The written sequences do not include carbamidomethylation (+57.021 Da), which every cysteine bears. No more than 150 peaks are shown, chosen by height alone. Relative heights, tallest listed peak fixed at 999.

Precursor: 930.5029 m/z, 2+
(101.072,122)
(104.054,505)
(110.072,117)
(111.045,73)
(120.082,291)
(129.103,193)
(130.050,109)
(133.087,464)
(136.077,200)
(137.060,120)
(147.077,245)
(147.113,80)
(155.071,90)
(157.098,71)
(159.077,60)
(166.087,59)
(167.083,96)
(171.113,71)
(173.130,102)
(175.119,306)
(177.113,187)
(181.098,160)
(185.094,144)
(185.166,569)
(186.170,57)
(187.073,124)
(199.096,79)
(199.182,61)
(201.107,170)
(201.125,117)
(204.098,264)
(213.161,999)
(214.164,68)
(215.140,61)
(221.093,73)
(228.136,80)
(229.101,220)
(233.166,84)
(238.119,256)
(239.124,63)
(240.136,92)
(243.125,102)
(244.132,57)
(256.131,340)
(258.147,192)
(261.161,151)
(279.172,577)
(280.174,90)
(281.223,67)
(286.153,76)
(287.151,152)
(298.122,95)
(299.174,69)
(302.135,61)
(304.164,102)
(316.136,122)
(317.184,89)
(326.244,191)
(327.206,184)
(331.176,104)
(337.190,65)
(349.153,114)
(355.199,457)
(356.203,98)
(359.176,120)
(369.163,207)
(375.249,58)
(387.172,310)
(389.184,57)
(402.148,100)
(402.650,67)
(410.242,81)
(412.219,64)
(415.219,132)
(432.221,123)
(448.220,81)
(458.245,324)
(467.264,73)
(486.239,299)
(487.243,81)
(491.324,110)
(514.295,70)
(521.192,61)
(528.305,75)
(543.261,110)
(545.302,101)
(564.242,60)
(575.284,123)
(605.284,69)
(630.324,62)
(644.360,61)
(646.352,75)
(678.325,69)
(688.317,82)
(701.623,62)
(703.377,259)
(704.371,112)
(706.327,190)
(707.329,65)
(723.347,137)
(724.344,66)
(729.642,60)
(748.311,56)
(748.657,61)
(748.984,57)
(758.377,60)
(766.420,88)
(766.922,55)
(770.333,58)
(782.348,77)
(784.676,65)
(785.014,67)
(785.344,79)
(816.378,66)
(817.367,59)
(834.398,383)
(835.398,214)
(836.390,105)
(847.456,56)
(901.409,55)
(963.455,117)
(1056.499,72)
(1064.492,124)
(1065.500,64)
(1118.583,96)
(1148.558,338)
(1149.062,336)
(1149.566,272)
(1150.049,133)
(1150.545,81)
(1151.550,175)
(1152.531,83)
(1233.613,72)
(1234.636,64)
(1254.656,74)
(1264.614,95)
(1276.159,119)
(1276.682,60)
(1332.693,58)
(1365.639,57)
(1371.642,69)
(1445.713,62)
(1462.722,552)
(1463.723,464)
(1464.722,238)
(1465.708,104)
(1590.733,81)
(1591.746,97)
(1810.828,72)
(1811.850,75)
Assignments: [(147.08, "y1"), (204.10, "y2"), (317.18, "y3"), (847.46, "y8"), (213.16, "b2"), (326.24, "b3"), (528.31, "b5"), (130.05, "y1-17"), (187.07, "y2-17"), (299.17, "y3-18"), (185.17, "a2"), (101.07, "immonium Q"), (186.17, "a2 isotope"), (214.16, "b2 isotope")]
Possible sequences:
  IVISDVDGTITKSDVLGQ - favoured
Neutral mass: 1858.991 Da

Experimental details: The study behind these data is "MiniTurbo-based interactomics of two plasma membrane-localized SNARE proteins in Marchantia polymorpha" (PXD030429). Origin (species): Marchantia polymorpha. The proteins had been digested by trypsin. Precursors were fragmented using HCD; instrument: Q Exactive.